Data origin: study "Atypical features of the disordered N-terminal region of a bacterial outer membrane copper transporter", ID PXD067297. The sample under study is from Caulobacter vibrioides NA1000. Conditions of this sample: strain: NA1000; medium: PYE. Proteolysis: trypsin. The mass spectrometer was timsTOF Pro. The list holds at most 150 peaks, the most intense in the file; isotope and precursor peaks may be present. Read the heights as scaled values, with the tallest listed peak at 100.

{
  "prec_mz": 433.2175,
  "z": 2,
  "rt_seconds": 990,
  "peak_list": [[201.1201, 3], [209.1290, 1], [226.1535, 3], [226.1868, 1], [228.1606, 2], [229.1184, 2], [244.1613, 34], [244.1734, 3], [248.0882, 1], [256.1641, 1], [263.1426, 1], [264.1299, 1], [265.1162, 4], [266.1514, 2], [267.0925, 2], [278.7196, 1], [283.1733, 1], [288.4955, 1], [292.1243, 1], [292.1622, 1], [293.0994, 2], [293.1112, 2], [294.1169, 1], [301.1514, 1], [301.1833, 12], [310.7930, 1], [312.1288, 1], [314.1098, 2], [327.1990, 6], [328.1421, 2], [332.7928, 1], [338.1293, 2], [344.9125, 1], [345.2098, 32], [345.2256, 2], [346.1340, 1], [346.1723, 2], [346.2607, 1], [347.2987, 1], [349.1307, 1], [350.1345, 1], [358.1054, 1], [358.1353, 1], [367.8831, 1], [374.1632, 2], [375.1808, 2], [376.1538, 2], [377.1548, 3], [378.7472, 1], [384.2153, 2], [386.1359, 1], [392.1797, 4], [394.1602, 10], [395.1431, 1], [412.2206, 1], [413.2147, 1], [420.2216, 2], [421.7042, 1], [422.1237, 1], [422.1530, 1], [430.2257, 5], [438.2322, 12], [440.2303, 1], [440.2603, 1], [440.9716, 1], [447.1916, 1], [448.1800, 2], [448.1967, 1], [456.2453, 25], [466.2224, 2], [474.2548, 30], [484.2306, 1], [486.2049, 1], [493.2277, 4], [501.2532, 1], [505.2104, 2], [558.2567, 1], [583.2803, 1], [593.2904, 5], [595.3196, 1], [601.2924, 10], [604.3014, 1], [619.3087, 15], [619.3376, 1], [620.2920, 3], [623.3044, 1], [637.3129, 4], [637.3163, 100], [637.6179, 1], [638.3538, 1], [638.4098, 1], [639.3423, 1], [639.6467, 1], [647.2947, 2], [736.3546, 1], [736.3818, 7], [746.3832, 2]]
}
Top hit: EVYETPK, probability 99%
Modifications: none; Formula: C39H60N8O14; Monoisotopic mass: 864.4229 Da; Matched intensity: 68%; Measured neutral mass: 864.420 Da
Interpreted peaks:
  637.3163 y5
  244.1613 y2
  345.2098 y3
  474.2548 y4
  456.2453 y4-H2O
  619.3087 y5-H2O
  394.1602 int. YET
  736.3818 y6
  327.1990 y3-H2O
  265.1162 int. YE-CO
  493.2277 int. VYET
  392.1797 b3
  620.2920 y5-NH3
  201.1201 a2
  226.1535 y2-H2O
  293.1112 int. YE
  229.1184 b2
  374.1632 b3-H2O